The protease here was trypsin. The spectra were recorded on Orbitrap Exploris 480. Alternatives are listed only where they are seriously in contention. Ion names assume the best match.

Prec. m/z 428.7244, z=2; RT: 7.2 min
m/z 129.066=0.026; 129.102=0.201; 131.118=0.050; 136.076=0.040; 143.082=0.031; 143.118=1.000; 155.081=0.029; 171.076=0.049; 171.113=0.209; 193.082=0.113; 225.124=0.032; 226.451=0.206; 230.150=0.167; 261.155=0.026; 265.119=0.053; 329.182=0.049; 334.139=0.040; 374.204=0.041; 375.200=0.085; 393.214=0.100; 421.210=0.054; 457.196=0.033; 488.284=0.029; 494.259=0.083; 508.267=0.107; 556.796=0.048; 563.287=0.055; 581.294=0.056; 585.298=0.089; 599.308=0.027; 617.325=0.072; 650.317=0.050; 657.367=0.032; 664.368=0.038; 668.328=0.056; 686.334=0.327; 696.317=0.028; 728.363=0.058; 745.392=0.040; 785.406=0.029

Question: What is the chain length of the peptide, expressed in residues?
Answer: The peptide has 8 residues.

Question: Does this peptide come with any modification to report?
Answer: None to report.

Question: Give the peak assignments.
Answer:
143.118 → a2
686.334 → y6
171.113 → b2
230.150 → internal-TK
193.082 → y2
393.214 → internal-TKY
585.298 → y5
494.259 → internal-TKYT
668.328 → y6-H2O
265.119 → internal-YT
136.076 → Imm-Y
664.368 → b6
457.196 → y4
785.406 → y7

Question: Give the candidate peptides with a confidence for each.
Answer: {"AVTKYTSS": 0.99}

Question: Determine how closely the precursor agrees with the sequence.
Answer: The error is +0.5 ppm relative to the theoretical m/z of 428.7242.

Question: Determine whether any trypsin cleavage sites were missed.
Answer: 1 missed: after K4.

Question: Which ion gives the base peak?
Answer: The peak at m/z 143.118 comes from a2, that is, the first 2 residues (AV), charge 1+, minus CO.